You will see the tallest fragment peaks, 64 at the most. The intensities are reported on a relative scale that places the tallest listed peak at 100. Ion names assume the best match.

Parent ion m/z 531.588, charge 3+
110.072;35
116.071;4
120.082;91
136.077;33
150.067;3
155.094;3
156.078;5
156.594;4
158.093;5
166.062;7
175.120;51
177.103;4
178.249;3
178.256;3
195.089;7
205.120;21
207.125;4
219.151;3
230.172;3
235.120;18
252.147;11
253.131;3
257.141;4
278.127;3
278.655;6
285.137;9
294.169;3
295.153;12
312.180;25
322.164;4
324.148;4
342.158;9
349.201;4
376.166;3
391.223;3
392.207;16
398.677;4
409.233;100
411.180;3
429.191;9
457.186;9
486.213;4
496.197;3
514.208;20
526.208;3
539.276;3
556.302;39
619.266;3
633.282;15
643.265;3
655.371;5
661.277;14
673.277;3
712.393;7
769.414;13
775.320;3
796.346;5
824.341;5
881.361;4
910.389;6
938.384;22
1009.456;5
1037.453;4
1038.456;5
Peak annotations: 110.072 = immonium H, 120.082 = immonium F, 136.077 = immonium Y, 156.594 = y2++, 158.093 = y1-NH3, 175.120 = y1, 195.089 = internal HG, 205.120 = y3++, 207.125 = internal PH-CO, 235.120 = internal PH, 257.141 = internal FH-CO, 278.655 = y4++, 285.137 = internal FH, 294.169 = y2-H2O, 295.153 = y2-NH3, 312.180 = y2, 342.158 = internal FHG, 391.223 = y3-H2O, 392.207 = y3-NH3, 409.233 = y3, 429.191 = a4, 457.186 = b4, 486.213 = a5, 496.197 = b5-H2O, 514.208 = b5, 539.276 = y4-NH3, 556.302 = y4, 633.282 = a6, 643.265 = b6-H2O, 655.371 = y5, 661.277 = b6, 712.393 = y6, 769.414 = y7, 796.346 = a7, 824.341 = b7, 881.361 = b8, 910.389 = a9, 938.384 = b9, 1009.456 = a10, 1037.453 = b10, 1038.456 = b10 isotope
Leading candidate: GDFHGFYGGVFPHR
Chance of being right: 0.99
Mods: none
Chemical formula: C76H97N21O18
Theoretical neutral mass: 1591.7320 Da
Intensity explained: 88%
Bonds covered: 10 of 13
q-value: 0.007
Neutral mass: 1591.742 Da
Stretches of unproven order: G1-H4

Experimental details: Sample species: Desulfitobacterium hafniense DCB-2. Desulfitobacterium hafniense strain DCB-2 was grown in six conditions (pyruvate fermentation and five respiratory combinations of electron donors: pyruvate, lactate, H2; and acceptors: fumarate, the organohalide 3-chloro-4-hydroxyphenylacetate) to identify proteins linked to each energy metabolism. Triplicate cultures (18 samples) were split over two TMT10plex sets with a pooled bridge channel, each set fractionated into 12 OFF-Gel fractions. Conditions of this sample: strain: DCB-2; material: cells; extract: OFF-Gel peptide fraction; fraction: 10. Peptides were generated by digestion with trypsin. Acquisition details: instrument Orbitrap Fusion Lumos, fragmentation HCD.